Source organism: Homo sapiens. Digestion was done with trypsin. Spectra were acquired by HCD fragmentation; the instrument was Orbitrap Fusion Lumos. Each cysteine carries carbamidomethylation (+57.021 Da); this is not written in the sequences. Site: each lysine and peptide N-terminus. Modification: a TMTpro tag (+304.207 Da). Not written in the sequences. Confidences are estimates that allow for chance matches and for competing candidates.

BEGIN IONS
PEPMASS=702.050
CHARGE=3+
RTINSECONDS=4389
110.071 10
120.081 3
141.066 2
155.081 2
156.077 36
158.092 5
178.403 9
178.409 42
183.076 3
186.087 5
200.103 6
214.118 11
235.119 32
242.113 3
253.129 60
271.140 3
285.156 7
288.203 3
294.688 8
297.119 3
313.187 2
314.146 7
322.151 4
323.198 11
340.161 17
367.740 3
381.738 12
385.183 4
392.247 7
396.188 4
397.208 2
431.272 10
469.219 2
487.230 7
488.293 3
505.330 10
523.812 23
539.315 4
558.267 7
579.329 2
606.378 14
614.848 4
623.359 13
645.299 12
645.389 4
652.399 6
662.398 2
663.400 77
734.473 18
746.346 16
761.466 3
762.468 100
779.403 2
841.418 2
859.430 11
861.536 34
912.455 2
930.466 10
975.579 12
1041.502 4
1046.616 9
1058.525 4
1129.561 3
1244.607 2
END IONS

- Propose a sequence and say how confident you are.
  {"SLTGVVNAQALTSAFSPH": "99%"}

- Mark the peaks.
  110.07: imm H
120.08: imm F
156.08: y1+
158.09: internal NA-CO
186.09: internal NA
200.10: internal AQ
214.12: internal VN
235.12: y2-H2O+
253.13: y2+
271.14: internal AQA
285.16: internal VNA
313.19: internal VVN
314.15: y6-H2O++
322.15: y3-H2O+
340.16: y3+
385.18: internal NAQA
392.25: b1+
469.22: y4-H2O+
487.23: y4+
505.33: b2+
558.27: y5+
606.38: b3+
645.30: y6+
645.39: b4-H2O+
663.40: b4+
734.47: a5+
746.35: y7+
762.47: b5+
841.42: y8-H2O+
859.43: y8+
861.54: b6+
912.46: y9-H2O+
930.47: y9+
975.58: b7+
1041.50: y10-NH3+
1046.62: b8+
1058.53: y10+
1129.56: y11+